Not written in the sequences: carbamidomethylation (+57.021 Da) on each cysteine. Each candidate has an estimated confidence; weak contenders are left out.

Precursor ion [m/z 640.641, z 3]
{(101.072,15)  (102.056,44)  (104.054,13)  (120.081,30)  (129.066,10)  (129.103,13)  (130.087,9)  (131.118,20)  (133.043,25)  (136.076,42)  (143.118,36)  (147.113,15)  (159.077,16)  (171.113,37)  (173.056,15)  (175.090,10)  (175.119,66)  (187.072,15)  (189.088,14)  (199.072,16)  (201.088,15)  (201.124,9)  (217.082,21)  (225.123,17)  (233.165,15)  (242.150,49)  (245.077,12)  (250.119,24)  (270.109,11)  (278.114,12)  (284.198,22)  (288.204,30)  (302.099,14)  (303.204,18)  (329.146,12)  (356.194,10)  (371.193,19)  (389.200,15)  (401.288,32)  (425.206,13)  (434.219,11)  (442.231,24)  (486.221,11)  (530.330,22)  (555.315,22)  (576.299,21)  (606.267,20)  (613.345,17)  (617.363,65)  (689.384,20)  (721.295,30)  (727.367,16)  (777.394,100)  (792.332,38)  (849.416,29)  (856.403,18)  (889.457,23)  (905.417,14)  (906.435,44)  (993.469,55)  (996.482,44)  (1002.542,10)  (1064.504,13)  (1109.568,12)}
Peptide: LQEALGDEASECSELLR - 0.99
Modifications: only the fixed ones; Chemical formula: C78H130N22O32S; Calculated monoisotopic mass: 1918.8942 Da; Explained intensity: 60%
Peak identities:
Q immonium 101.072
E immonium 102.056
C(cam) immonium 133.043
LG-CO internal 143.118
AS internal 159.077
LG internal 171.113
GD internal 173.056
y1+ 175.119
SE-CO internal 189.088
SE-H2O internal 199.072
EA internal 201.088
SE internal 217.082
b2-NH3+ 225.123
b2+ 242.150
DE internal 245.077
y2+ 288.204
GDE internal 302.099
QEA internal 329.146
b3+ 371.193
y6++ 389.200
y3+ 401.288
b4-NH3+ 425.206
b4+ 442.231
y4+ 530.330
b5+ 555.315
y5+ 617.363
b7+ 727.367
y6+ 777.394
b8+ 856.403
y7+ 906.435
y8+ 993.469
y9+ 1064.504

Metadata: Source species: Homo sapiens. Conditions of this sample: material: colorectal tissue, microdissected cells (FFPE); clinical group: adenoma. Peptides were produced with trypsin as the protease. Precursors were fragmented using HCD.